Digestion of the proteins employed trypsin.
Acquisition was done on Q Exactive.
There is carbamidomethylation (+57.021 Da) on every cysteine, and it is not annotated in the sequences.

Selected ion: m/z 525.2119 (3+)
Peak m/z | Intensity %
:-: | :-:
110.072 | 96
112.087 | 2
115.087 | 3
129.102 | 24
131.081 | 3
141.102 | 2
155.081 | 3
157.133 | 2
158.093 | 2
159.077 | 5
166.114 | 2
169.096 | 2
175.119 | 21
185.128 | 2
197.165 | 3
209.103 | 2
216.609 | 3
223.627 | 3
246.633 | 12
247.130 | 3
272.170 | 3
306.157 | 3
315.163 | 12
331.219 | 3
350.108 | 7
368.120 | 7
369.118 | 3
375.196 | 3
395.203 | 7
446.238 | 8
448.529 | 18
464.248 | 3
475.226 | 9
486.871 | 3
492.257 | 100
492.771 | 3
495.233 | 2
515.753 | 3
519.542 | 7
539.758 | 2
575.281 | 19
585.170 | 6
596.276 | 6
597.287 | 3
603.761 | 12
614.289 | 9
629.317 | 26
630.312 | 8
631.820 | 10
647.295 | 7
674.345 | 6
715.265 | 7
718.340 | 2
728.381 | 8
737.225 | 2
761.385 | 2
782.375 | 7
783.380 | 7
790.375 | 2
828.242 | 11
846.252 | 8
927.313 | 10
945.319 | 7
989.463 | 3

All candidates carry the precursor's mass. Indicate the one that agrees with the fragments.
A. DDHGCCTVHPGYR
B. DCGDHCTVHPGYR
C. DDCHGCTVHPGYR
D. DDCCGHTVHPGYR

Best fit: A

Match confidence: 99%
Assignments:
y4+ 492.257
imm. H 110.072
y5+ 629.317
y1+ 175.119
y11+++ 448.529
y5++ 315.163
y4++ 246.633
y10++ 603.761
b7-H2O+ 828.242
b8-H2O+ 927.313
y4-NH3+ 475.226
y6+ 728.381
b7+ 846.252
b3+ 368.120
b8+ 945.319
y3+ 395.203
prec-NH3+++ 519.542
b3-H2O+ 350.108
b5+ 585.170
int(PG) 155.081
y8+ 989.463
y12+++ 486.871
y1-NH3+ 158.093
y8++ 495.233
imm. R-NH3 112.087
Probably co-isolated: DSRPASPAAAGAEENK, charge 3, m/z 524.25; its peaks: b6+ 614.289, y6+ 647.295, y7+ 718.340, b8+ 782.375